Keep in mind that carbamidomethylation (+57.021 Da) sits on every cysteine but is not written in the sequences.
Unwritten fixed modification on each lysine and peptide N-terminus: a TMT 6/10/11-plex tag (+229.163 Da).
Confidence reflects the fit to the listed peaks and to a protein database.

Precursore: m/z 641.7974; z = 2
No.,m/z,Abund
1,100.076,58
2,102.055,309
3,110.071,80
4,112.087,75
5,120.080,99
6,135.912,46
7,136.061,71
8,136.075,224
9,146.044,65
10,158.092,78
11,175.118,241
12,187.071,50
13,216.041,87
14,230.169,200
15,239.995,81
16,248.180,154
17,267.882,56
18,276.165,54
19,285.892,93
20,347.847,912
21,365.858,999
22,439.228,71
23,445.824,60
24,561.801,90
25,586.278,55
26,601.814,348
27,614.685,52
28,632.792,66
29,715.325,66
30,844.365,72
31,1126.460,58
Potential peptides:
1) LY[Phospho]EEYTR | 99%
Formula: C52[13C]4H85N11[15N]O20P
Theoretical neutral mass: 1281.5845 Da
Precursor mass error: -3.3 ppm
Matched intensity: 32%
Bonds covered: 5 of 6
Order not shown by the fragments: L1-Y2
Ion assignments:
175.118,y1
276.165,y2
439.228,y3
586.278,b2
715.325,b3
844.365,b4
158.092,y1-NH3
632.792,parent-H2O^2+
102.055,imm(E)
112.087,imm(R-NH3)
136.075,imm(Y)
216.041,imm(Y(ph))
230.169,whole tag

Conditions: The sample originates from Mus musculus. Recorded for this sample: method: TMT labelled, phosphopeptide enrichment, LC-MS/MS; extract: phosphotyrosine enrichment. The protease used was trypsin. How were the ions fragmented? By HCD.